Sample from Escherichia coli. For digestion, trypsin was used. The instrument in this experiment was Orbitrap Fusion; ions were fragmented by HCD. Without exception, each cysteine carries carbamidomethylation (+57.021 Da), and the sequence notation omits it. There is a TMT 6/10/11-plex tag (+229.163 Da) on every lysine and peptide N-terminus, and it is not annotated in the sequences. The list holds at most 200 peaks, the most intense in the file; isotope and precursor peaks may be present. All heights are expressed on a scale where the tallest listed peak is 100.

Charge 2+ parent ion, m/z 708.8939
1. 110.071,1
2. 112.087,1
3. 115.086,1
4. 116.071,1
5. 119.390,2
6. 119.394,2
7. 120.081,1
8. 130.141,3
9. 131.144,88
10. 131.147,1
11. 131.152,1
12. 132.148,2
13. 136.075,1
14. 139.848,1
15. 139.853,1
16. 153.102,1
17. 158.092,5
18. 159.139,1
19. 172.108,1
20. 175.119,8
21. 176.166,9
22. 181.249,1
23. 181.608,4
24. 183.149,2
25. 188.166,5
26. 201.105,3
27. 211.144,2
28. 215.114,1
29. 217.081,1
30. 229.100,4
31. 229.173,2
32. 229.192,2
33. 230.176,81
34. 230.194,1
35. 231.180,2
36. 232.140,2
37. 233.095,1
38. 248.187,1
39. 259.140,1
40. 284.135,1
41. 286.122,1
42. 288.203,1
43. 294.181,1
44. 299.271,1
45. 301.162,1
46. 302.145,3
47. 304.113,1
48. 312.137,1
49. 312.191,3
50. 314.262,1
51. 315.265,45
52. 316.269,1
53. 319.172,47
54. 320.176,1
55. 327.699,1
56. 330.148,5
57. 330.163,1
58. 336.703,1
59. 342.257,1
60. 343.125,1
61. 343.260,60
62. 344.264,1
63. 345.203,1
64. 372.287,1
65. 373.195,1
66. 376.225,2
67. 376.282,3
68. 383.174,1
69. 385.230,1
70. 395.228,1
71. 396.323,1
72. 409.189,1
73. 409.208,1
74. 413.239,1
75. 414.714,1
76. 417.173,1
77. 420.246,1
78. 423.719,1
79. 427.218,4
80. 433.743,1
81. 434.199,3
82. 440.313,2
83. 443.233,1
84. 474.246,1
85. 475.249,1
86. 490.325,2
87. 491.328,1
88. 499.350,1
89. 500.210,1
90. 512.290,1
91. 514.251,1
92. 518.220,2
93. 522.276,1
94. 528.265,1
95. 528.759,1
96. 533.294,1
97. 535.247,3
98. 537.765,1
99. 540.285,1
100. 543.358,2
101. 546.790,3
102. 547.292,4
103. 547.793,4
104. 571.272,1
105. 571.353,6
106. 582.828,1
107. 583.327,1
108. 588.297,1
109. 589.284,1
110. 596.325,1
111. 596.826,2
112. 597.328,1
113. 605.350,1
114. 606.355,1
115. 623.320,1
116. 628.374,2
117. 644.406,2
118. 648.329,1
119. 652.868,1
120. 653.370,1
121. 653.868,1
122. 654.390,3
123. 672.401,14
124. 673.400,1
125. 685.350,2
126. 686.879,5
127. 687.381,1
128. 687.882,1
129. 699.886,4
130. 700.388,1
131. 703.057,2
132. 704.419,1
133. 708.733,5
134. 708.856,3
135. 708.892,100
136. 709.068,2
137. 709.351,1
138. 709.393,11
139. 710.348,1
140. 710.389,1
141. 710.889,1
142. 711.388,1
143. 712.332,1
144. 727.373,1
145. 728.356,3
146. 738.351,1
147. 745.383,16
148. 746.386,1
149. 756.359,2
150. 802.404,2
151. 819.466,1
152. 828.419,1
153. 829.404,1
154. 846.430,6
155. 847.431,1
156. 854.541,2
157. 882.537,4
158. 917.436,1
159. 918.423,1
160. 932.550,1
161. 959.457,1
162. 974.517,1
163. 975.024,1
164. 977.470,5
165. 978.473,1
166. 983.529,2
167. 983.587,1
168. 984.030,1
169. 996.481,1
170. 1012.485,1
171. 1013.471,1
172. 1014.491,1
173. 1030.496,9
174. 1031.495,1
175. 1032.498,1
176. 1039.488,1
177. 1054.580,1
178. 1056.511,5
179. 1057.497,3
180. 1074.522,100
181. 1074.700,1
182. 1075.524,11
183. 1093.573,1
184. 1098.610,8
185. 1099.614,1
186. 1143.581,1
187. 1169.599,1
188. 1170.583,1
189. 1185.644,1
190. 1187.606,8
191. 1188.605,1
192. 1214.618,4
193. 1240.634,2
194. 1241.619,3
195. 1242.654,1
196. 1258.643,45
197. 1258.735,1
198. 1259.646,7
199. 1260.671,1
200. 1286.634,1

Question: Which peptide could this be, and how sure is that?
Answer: LPMTPITDSGR
Estimated probability: 99%

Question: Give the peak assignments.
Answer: 175.119 (y1) | 232.140 (y2) | 319.172 (y3) | 434.199 (y4) | 535.247 (y5) | 648.329 (y6) | 745.383 (y7) | 373.195 (y7++) | 846.430 (y8) | 423.719 (y8++) | 977.470 (y9) | 1074.522 (y10) | 537.765 (y10++) | 672.401 (b4) | 882.537 (b6) | 983.587 (b7) | 1098.610 (b8) | 1185.644 (b9) | 1242.654 (b10) | 158.092 (y1-NH3) | 215.114 (y2-NH3) | 301.162 (y3-H2O) | 302.145 (y3-NH3) | 417.173 (y4-NH3) | 518.220 (y5-NH3) | 727.373 (y7-H2O) | 728.356 (y7-NH3) | 828.419 (y8-H2O) | 829.404 (y8-NH3) | 414.714 (y8-H2O++) | 959.457 (y9-H2O) | 1056.511 (y10-H2O) | 1057.497 (y10-NH3) | 528.759 (y10-H2O++) | 654.390 (b4-H2O) | 854.541 (a6) | 699.886 (precursor-H2O++) | 708.892 (precursor++) | 183.149 (int(PI-CO)) | 201.105 (int(PM-CO)) | 211.144 (int(PI)) | 217.081 (int(TD)) | 229.100 (int(PM)) | 233.095 (int(MT)) | 294.181 (int(TPI-H2O)) | 304.113 (int(TDS)) | 312.137 (int(PMT-H2O)) | 312.191 (int(TPI)) | 330.148 (int(PMT)) | 330.163 (int(ITD)) | 413.239 (int(TPIT)) | 427.218 (int(PITD)) | 443.233 (int(MTPI)) | 514.251 (int(PITDS)) | 540.285 (int(PMTPI)) | 571.272 (int(PITDSG)) | 112.087 (R-NH3 immonium) | 130.141 (tag reporter) | 131.144 (tag reporter) | 131.147 (tag reporter) | 131.152 (tag reporter) | 132.148 (tag reporter isotope) | 320.176 (y3 isotope) | 673.400 (b4 isotope) | 700.388 (precursor-H2O++ isotope) | 709.393 (precursor++ isotope) | 746.386 (y7 isotope) | 847.431 (y8 isotope) | 978.473 (y9 isotope) | 1075.524 (y10 isotope) | 1099.614 (b8 isotope)

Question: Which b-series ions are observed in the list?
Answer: b4, b6, b7, b8, b9 and b10.

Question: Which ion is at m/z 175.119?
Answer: The m/z 175.119 peak is y1, meaning the last residue (R), charge 1+.

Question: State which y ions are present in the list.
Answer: y1, y2, y3, y4, y5, y6, y7, y8, y9 and y10.

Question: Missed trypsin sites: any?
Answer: No missed sites.